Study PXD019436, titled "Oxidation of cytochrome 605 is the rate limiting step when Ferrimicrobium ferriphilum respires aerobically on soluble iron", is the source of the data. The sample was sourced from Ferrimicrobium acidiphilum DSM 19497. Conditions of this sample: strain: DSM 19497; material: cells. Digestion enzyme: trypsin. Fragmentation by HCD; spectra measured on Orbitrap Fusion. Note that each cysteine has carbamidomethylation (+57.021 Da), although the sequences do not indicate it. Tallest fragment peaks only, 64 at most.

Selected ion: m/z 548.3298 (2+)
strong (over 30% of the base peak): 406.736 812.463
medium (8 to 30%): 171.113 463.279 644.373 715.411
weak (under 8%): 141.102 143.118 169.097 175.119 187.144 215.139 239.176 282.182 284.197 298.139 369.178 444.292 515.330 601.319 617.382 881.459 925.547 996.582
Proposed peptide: VALPAEAGIVR, confident, 99%
Modified residues: none; Chemical formula: C49H86N14O14; Precursor error: +0.2 ppm; Share of listed intensity explained: 96%; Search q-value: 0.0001; From protein: Large ribosomal subunit protein uL4 (rplD, A0A0D8FWT1); Organism: Ferrimicrobium acidiphilum; Neutral mass: 1094.645 Da; Peptide ends: one end was not made by the enzyme; Order not shown by the fragments: G8-V10
Ions assigned: y1 (175.119) | y4 (444.292) | y5 (515.330) | y6 (644.373) | y7 (715.411) | y8 (812.463) | y8^2+ (406.736) | y9 (925.547) | y9^2+ (463.279) | y10 (996.582) | b2 (171.113) | b3 (284.197) | a2 (143.118) | PA-28 internal (141.102) | PA internal (169.097) | ALP internal (282.182) | PAE internal (298.139) | PAEA internal (369.178)